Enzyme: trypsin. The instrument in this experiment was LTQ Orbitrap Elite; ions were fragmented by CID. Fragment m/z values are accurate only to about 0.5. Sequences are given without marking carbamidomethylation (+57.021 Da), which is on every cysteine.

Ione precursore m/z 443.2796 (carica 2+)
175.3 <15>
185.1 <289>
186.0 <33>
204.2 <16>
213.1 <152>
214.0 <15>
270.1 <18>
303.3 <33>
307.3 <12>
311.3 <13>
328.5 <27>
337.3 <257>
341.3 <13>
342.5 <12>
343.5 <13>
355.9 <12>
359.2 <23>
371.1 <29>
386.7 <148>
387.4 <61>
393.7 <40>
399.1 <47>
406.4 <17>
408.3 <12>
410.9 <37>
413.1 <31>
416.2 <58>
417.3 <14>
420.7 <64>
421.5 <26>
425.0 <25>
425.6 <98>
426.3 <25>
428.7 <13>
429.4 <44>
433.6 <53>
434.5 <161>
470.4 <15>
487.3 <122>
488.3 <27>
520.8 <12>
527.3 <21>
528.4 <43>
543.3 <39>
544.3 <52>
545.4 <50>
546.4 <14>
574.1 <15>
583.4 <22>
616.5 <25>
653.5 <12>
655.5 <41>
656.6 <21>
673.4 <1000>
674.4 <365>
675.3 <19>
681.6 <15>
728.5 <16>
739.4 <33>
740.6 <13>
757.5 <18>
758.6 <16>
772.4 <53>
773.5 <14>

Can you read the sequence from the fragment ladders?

Precursor (2+) at m/z 443.2796: neutral mass 884.545 Da.

y-ion ladder, read starting at the C-terminus, from H2O plus a proton (19.018):
y2 303.3: +284.3 = a gap consistent with F + H, or H + M(+15.99), or K/Q + R
y3 416.2: +112.9 = L/I
y4 487.3: +71.1 = A
y5 616.5: +129.2 = E
y6 673.4: +56.9 = G
y7 772.4: +99.0 = V
Mass difference, last y ion to MH+: 113.2 = L/I

b ions, from the N-terminus, starting at a proton (1.007):
b2 213.1: +212.1 = a gap consistent with D + P, or L/I + V
b ion 583.4: +370.3 = a gap, not read here
b ion 739.4: +156.0 = R
Step from the last b ion to MH+ less water: 128.1 = K/Q

With a calculated mass of 884.544 Da, IVGEALRK is the matched peptide. The ladders do not distinguish L from I or K from Q.

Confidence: confident, 98%
Identified fragments: y2 303.3, y3 416.2, y4 487.3, y5 616.5, y6 673.4, y6²⁺ 337.3, y7 772.4, y7²⁺ 386.7, b2 213.1, b6 583.4, b7 739.4, a2 185.1, parent-H2O²⁺ 434.5, y3 isotope 417.3, y4 isotope 488.3, y6 isotope 674.4, y7 isotope 773.5